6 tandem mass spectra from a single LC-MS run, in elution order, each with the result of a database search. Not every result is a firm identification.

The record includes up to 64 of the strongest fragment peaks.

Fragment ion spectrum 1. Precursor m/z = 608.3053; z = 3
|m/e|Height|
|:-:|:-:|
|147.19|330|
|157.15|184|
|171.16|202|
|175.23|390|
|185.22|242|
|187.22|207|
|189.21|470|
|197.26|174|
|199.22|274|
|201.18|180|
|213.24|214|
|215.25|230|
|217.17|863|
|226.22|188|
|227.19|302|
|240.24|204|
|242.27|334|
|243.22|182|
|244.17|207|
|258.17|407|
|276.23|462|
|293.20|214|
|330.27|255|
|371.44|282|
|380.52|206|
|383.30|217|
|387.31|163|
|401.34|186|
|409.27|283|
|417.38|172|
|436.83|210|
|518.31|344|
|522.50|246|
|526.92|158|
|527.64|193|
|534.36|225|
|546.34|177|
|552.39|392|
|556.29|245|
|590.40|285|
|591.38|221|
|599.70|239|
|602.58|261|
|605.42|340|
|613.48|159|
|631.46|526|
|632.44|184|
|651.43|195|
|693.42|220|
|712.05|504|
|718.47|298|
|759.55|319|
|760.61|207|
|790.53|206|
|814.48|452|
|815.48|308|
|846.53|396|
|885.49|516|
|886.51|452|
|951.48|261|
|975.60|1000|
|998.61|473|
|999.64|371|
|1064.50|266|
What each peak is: 147.19 y1, 201.18 b3++, 276.23 y2, 380.52 y6++, 383.30 b3-H2O, 401.34 b3, 436.83 y7++, 518.31 y4, 546.34 b4-H2O, 556.29 y13+++, 602.58 parent-H2O+++, 631.46 y5, 632.44 y5 isotope, 693.42 b5, 712.05 y11++, 759.55 y6, 951.48 b7, 1064.50 b8
Best candidate: [Formyl]-EDKYEEEIKLLEEK
ID confidence: fair
Alternatives: EDK[Formyl]YEEEIKLLEEK - speculative
Protein's organism: Homo sapiens

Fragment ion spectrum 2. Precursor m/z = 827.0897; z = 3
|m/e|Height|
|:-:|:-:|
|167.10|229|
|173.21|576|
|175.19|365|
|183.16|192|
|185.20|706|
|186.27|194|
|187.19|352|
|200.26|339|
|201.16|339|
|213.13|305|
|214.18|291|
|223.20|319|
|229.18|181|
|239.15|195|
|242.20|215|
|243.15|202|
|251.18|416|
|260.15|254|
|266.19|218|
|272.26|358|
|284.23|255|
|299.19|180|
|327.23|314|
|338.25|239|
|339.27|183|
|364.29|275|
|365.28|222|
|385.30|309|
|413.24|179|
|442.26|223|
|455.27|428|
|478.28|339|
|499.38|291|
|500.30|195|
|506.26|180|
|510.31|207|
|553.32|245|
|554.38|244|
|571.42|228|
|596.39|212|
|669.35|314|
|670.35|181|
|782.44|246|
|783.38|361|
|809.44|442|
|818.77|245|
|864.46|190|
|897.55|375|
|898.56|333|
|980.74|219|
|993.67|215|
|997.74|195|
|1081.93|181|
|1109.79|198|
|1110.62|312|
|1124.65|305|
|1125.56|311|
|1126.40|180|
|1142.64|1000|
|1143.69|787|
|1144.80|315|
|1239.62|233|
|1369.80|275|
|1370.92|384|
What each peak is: 185.20 a2, 213.13 b2, 266.19 y2-H2O, 284.23 y2, 455.27 y4, 553.32 b5-NH3 or y5-NH3, 669.35 y6, 670.35 y6 isotope, 782.44 y7, 783.38 b7, 897.55 y8, 993.67 b9-H2O, 1110.62 b10, 1142.64 y11, 1143.69 y11 isotope, 1369.80 y13
Best candidate: VLQN[Deamidated]NNVDLVNIGSTDIVDGNHK
ID confidence: speculative
Alternatives: VLQNN[Deamidated]NVDLVNIGSTDIVDGNHK - speculative; VLQ[Deamidated]NNNVDLVNIGSTDIVDGNHK - speculative; VLQNNNVDLVNIGSTDIVDGN[Deamidated]HK - speculative

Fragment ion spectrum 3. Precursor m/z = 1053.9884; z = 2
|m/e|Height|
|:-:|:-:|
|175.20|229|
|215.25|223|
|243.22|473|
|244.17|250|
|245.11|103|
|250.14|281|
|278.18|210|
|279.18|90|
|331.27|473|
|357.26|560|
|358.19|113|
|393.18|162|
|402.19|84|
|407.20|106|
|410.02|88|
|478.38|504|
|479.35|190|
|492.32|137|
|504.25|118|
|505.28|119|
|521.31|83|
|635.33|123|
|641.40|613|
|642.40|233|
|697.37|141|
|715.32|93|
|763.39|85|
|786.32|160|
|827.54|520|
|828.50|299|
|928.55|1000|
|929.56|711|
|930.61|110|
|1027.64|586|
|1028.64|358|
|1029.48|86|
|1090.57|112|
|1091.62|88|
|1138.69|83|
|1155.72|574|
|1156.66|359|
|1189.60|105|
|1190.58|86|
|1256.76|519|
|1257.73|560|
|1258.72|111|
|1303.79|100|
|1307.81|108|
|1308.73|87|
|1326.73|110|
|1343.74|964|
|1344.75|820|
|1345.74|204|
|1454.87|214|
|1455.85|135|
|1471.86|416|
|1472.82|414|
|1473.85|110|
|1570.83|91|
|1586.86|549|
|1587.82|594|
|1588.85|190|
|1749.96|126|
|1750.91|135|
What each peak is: 175.20 y1, 215.25 a2, 243.22 b2, 331.27 y3, 357.26 b3, 358.19 b3 isotope, 478.38 y4, 479.35 y4 isotope, 492.32 a4, 635.33 b5, 641.40 y5, 642.40 y5 isotope, 763.39 b6, 827.54 y6, 828.50 y6 isotope, 928.55 y7, 929.56 y7 isotope, 1027.64 y8, 1028.64 y8 isotope, 1138.69 y9-H2O, 1156.66 y9, 1257.73 y10, 1258.72 y10 isotope, 1326.73 y11-H2O, 1344.75 y11, 1345.74 y11 isotope, 1454.87 y12-H2O, 1455.85 y12-H2O isotope, 1472.82 y12, 1473.85 y12 isotope, 1570.83 y13-NH3, 1587.82 y13, 1588.85 y13 isotope, 1750.91 y14
Best candidate: IENYDQSTQ[Deamidated]VTWYFGVR
ID confidence: fair
Alternatives: IENYDQ[Deamidated]STQVTWYFGVR - speculative; IENYDQSTQVTWYFGVR at M+1 - speculative
Protein's organism: Homo sapiens

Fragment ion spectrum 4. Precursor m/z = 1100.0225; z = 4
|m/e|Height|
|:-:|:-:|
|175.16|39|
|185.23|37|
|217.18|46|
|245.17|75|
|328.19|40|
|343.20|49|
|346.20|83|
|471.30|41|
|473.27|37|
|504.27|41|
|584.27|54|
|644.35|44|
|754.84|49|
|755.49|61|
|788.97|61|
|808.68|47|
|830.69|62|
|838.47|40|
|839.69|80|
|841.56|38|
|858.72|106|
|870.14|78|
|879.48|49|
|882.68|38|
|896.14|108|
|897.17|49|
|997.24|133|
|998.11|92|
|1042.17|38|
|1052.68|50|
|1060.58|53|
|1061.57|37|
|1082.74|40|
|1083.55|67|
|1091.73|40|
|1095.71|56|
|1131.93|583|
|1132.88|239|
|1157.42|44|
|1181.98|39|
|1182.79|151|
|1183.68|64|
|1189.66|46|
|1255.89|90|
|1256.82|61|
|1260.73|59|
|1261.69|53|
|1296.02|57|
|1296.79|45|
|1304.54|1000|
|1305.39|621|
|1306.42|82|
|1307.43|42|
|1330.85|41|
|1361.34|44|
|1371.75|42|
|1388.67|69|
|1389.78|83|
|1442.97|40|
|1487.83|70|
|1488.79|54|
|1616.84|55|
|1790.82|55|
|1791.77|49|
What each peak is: 175.16 y1, 754.84 y21+++, 755.49 y7-H2O, 896.14 b16++, 997.24 y18++, 1083.55 y10, 1131.93 y21++, 1157.42 a11, 1181.98 y22++, 1255.89 y23++, 1304.54 y24++, 1371.75 y13-NH3, 1388.67 y13, 1790.82 b16, 1791.77 b16 isotope
Best candidate: M[Oxidation]SCKDNKDGSCTVEYIPFTPGDYDVNITFGGRPIPGSPFR
ID confidence: good
Theoretical neutral mass: 4396.0239 Da
Share of listed intensity explained: 41%
Protein's organism: Homo sapiens

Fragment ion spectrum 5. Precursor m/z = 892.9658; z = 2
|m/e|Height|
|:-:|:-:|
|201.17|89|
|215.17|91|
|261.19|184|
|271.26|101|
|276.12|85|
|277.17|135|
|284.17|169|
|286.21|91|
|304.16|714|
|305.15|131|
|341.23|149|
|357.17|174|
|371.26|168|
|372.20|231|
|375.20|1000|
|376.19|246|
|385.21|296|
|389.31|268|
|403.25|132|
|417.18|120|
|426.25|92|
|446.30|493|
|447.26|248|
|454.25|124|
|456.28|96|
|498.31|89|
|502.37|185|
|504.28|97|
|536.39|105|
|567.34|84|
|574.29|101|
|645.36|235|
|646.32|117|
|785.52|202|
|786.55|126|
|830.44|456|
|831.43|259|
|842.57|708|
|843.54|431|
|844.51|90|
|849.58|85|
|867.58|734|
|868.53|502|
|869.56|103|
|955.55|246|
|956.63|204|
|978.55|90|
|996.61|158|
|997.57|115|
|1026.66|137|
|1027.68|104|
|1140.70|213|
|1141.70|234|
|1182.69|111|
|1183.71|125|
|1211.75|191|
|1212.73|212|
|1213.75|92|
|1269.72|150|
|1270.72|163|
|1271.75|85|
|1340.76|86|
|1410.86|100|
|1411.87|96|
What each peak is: 261.19 y2, 276.12 a2, 286.21 b2-H2O, 304.16 b2, 357.17 b3-H2O, 371.26 y3-H2O, 375.20 b3, 376.19 b3 isotope, 389.31 y3, 446.30 b4, 502.37 y4, 574.29 b5, 645.36 b6, 646.32 b6 isotope, 785.52 y6, 786.55 y6 isotope, 830.44 b8, 831.43 b8 isotope, 842.57 y7, 843.54 y7 isotope, 955.55 y8, 1026.66 y9, 1027.68 y9 isotope, 1140.70 y10, 1211.75 y11, 1410.86 y13, 1411.87 y13 isotope
Best candidate: [Formyl]-QFAAQANAIGPWIQNK
ID confidence: good
Theoretical neutral mass: 1783.9006 Da
Share of listed intensity explained: 55%
Protein's organism: Homo sapiens

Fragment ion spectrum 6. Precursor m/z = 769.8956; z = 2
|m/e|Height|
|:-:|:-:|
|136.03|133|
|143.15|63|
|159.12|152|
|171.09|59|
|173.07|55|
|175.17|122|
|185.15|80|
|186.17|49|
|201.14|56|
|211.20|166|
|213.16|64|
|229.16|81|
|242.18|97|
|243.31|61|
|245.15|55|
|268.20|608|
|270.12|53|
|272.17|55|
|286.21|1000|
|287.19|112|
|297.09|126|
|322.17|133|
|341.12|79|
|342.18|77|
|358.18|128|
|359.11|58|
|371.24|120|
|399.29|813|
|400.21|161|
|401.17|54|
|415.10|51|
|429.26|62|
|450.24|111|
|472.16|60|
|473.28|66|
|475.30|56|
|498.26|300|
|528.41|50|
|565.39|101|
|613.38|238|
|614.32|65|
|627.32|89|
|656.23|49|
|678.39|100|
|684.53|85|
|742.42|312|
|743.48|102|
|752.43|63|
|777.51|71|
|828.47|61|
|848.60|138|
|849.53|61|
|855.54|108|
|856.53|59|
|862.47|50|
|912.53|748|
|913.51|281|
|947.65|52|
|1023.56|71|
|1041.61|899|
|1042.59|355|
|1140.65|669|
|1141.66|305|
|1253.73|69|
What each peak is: 136.03 Imm-Y, 175.17 y1, 201.14 a2, 211.20 b2-H2O, 229.16 b2, 268.20 b3-H2O, 286.21 b3, 322.17 y2, 371.24 a4, 399.29 b4, 400.21 b4 isotope, 450.24 y3, 498.26 b5, 613.38 y4, 614.32 y4 isotope, 627.32 b6, 684.53 b7, 742.42 y5, 743.48 y5 isotope, 855.54 y6, 856.53 y6 isotope, 912.53 y7, 913.51 y7 isotope, 1023.56 y8-H2O, 1041.61 y8, 1042.59 y8 isotope, 1140.65 y9, 1141.66 y9 isotope, 1253.73 y10
Best candidate: [Formyl]-VTGLVEGLEYQFR
ID confidence: good
Theoretical neutral mass: 1537.7777 Da
Share of listed intensity explained: 76%
Protein's organism: Homo sapiens

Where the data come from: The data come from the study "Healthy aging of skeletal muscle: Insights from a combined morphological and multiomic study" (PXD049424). Source species: Homo sapiens. Cryosections lysed in SDS buffer with sonication, reduced (TCEP), alkylated (IAA), S-Trap trypsin digestion; nano-LC C18 120 min gradient, DIA acquisition on Orbitrap with iRT standards; MaxQuant library-based LFQ. Conditions of this sample: material: skeletal muscle biopsy; clinical group: healthy (no neuromuscular disorder); extract: whole tissue protein lysate, tryptic digest. The digestion used trypsin. Measured on Orbitrap Fusion Lumos (HCD). The fragment scans are low resolution (about ±0.5 m/z).